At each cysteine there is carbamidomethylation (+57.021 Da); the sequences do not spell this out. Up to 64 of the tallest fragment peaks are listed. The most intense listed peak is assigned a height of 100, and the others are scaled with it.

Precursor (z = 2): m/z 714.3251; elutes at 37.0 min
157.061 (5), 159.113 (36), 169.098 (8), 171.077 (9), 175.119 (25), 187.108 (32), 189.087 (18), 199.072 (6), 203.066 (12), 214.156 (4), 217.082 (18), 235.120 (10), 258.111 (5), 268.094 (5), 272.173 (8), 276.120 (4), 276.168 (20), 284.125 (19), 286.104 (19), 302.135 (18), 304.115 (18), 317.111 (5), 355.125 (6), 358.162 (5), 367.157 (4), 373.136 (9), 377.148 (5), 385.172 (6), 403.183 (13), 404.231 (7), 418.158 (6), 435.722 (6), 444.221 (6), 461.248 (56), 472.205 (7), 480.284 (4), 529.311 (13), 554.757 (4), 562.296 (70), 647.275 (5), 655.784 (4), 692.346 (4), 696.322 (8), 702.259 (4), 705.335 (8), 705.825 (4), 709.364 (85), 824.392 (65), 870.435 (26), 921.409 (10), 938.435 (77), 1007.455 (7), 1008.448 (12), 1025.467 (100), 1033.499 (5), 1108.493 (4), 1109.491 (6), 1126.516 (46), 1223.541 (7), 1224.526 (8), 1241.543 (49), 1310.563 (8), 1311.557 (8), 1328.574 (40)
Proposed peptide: VSDTSNDFTGQTR (prob. 0.99)
Mods: none; Calculated monoisotopic mass: 1426.6325 Da; Error: +2.2 ppm; Explained intensity: 87%; Backbone bonds with an ion: 12 of 12; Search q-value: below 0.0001
Marked peaks: 159.113 = a2 | 169.098 = b2-18 | 171.077 = internal-TS-18 | 175.119 = y1 | 187.108 = b2 | 189.087 = internal-TS | 199.072 = internal-DT-18 | 203.066 = internal-SD | 217.082 = internal-DT | 276.168 = y2 | 284.125 = b3-18 | 286.104 = internal-SDT-18 | 302.135 = b3 | 304.115 = internal-SDT | 317.111 = internal-SND | 377.148 = internal-NDF | 385.172 = b4-18 | 403.183 = b4 | 404.231 = y3 | 418.158 = internal-DTSN | 444.221 = y4-17 | 461.248 = y4 | 472.205 = b5-18 | 554.757 = y10-18(2+) | 562.296 = y5 | 655.784 = y12-18(2+) | 702.259 = b7-17 | 709.364 = y6 | 824.392 = y7 | 921.409 = y8-17 | 938.435 = y8 | 1007.455 = y9-18 | 1008.448 = y9-17 | 1025.467 = y9 | 1109.491 = y10-17 | 1126.516 = y10 | 1223.541 = y11-18 | 1224.526 = y11-17 | 1241.543 = y11 | 1310.563 = y12-18 | 1311.557 = y12-17 | 1328.574 = y12

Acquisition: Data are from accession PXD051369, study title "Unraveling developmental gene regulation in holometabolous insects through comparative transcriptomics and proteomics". The sample under study is from Bombyx mori. Sample conditions: material: whole animal; time: pupa, day 3 post-pupation; stage: pupa. Proteolysis: trypsin. MS instrument: Orbitrap Exploris 480 | fragmentation: HCD.